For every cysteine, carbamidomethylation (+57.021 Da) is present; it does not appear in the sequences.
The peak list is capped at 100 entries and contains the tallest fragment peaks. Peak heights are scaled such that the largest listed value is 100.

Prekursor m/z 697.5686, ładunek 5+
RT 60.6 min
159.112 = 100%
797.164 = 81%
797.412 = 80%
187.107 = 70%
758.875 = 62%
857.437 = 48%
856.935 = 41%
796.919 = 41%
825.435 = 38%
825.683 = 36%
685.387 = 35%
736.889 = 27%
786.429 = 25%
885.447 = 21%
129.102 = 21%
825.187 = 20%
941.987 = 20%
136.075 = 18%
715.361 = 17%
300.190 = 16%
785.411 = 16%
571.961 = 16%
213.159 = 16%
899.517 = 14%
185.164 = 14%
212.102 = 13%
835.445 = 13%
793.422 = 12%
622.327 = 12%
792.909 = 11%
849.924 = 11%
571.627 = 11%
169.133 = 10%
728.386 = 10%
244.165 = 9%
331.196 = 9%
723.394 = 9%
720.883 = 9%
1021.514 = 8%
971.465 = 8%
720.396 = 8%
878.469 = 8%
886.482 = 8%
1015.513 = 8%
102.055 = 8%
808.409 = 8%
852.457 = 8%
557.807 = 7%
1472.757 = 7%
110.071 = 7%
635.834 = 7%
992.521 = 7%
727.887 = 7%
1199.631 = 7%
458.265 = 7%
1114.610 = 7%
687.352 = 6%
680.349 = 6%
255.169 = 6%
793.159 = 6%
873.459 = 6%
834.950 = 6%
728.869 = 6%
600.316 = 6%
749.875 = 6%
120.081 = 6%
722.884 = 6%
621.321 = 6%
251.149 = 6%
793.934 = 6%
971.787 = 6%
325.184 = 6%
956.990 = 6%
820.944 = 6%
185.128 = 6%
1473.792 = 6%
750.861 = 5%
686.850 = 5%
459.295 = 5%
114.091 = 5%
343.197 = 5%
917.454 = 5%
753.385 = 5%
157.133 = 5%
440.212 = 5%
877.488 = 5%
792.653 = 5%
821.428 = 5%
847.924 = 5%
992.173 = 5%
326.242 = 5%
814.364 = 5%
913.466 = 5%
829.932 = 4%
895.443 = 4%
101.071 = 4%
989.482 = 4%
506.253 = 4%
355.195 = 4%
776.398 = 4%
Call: SVIPNIDKNAVYKESLPVSGEESQLTPEKSPK
Probability correct: 99%
Modifications: none
Chemical formula: C153H251N39O53
Theoretical neutral mass: 3482.8144 Da
Matched intensity: 46%
Bonds covered: 18 of 31
From protein: A-kinase anchor protein 11 (AKAP11, Q9UKA4)
Precursor neutral mass: 3482.807 Da
Residues whose order the peaks leave open: S1-V2, P4-K13, S23-Q24, P27-E28, P31-K32
Peaks accounted for:
| m/z | ion |
|---|---|
| 101.071 | immonium Q |
| 102.055 | immonium E |
| 129.102 | y1-H2O |
| 136.075 | immonium Y |
| 159.112 | a2 |
| 187.107 | b2 |
| 244.165 | y2 |
| 300.190 | b3 |
| 325.184 | internal-IPN |
| 331.196 | y3 |
| 343.197 | y6++ |
| 355.195 | internal-PEK |
| 440.212 | internal-PNID |
| 459.295 | y4 |
| 506.253 | y14+++ |
| 557.807 | y10++ |
| 571.627 | y16+++ |
| 571.961 | y16+++ isotope |
| 622.327 | y11++ |
| 685.387 | y6 |
| 686.850 | y12++ |
| 687.352 | y12++ isotope |
| 715.361 | y13++ |
| 749.875 | y14-H2O++ |
| 758.875 | y14++ |
| 786.429 | y7 |
| 808.409 | y15++ |
| 821.428 | b15-NH3++ |
| 829.932 | b15++ |
| 847.924 | y16-H2O++ |
| 856.935 | y16++ |
| 857.437 | y16++ isotope |
| 886.482 | b16++ |
| 899.517 | y8 |
| 956.990 | y18++ |
| 1021.514 | y19++ |
| 1114.610 | y10 |

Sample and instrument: This one is from Homo sapiens. Conditions of this sample: extract: whole proteome; method: triplex SILAC (light/medium/heavy), basic reversed-phase fractionation, Q Exactive; silac mix: light lenalidomide 1 uM, medium lenalidomide 10 uM, heavy DMSO; fraction: 06. Protease: trypsin. The peptide ions were fragmented by HCD.